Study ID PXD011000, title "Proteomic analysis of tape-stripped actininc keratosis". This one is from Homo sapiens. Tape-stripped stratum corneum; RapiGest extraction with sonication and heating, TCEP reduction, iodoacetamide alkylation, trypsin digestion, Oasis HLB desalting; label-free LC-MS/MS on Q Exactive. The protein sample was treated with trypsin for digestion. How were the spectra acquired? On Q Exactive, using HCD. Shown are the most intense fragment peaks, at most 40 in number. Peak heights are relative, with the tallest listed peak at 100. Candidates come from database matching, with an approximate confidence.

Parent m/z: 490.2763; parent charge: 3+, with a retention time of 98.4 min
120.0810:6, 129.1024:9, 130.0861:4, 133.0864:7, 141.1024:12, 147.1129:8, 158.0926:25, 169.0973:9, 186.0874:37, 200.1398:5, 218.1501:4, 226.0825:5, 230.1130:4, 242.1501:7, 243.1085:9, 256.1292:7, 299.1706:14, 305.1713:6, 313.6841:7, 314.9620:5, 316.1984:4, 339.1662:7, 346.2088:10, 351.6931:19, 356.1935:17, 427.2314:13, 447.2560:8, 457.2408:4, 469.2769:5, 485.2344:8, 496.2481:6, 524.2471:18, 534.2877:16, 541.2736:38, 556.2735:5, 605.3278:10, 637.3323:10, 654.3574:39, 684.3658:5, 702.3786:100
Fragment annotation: [(702.3786, "y8"), (654.3574, "b6"), (541.2736, "b5"), (186.0874, "b2"), (158.0926, "a2"), (351.6931, "y8++"), (524.2471, "b5-NH3"), (356.1935, "int. LQN"), (534.2877, "y6"), (299.1706, "b3"), (427.2314, "b4"), (141.1024, "int. PA-CO"), (605.3278, "y7"), (637.3323, "b6-NH3"), (346.2088, "y4"), (129.1024, "y1-H2O"), (169.0973, "int. PA"), (243.1085, "int. QN"), (147.1129, "y1"), (485.2344, "int. PASTGA"), (447.2560, "y5"), (256.1292, "int. PAS"), (242.1501, "int. LQ"), (684.3658, "y8-H2O"), (469.2769, "int. LQNI"), (200.1398, "y2-H2O"), (218.1501, "y2"), (130.0861, "y1-NH3"), (230.1130, "int. TGA")]
Rank 1: (cam)-GALQNIIPASTGAAK
Confidence in the match: medium
Measured neutral mass: 1467.807 Da